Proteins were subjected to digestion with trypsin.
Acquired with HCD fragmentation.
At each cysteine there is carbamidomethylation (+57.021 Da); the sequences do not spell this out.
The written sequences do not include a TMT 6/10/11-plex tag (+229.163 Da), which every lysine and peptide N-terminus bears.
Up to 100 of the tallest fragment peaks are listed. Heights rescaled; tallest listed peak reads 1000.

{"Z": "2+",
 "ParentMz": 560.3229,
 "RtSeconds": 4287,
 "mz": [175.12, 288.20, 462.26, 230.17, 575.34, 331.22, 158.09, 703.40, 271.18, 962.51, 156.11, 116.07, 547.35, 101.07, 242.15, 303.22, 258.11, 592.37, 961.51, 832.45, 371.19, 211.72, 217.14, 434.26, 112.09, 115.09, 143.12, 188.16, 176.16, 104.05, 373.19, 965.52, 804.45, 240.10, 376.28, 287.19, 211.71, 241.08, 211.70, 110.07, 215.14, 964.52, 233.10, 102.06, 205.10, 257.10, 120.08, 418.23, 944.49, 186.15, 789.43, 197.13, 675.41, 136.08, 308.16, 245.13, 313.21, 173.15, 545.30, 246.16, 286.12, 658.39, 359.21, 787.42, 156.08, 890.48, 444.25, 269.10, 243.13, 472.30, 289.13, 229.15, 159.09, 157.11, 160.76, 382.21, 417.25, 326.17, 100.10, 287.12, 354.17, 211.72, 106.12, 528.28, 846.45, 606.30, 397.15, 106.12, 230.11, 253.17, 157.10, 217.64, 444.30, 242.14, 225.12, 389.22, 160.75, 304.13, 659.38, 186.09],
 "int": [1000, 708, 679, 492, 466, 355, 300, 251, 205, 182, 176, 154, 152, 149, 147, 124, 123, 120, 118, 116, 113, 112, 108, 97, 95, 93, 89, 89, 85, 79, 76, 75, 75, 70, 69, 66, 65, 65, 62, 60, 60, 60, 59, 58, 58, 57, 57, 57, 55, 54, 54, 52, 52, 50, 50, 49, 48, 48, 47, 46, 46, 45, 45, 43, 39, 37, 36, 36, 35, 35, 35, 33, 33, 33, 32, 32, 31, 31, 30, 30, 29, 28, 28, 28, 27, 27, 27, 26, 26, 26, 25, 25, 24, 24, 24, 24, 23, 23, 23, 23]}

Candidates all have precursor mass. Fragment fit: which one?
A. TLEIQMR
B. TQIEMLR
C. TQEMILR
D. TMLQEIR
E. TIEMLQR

Answer: D

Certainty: near certain
Peak annotations: 101.07 is Imm-Q, 102.06 is Imm-E, 104.05 is Imm-M, 112.09 is Imm-R-17, 157.11 is y1-18, 158.09 is y1-17, 175.12 is y1, 215.14 is int(EI-28), 217.14 is int(ML-28), 225.12 is int(EI-18), 230.11 is int(QE-28), 230.17 is cleaved tag, 240.10 is int(QE-18), 242.15 is int(LQ), 243.13 is int(EI), 245.13 is int(ML), 258.11 is int(QE), 271.18 is y2-17, 288.20 is y2, 303.22 is a1, 331.22 is b1, 371.19 is int(LQE), 373.19 is int(MLQ), 417.25 is y3, 434.26 is a2, 444.25 is b2-18, 462.26 is b2, 528.28 is y4-17, 545.30 is y4, 547.35 is a3, 575.34 is b3, 658.39 is y5, 675.41 is a4, 703.40 is b4, 789.43 is y6, 804.45 is a5, 832.45 is b5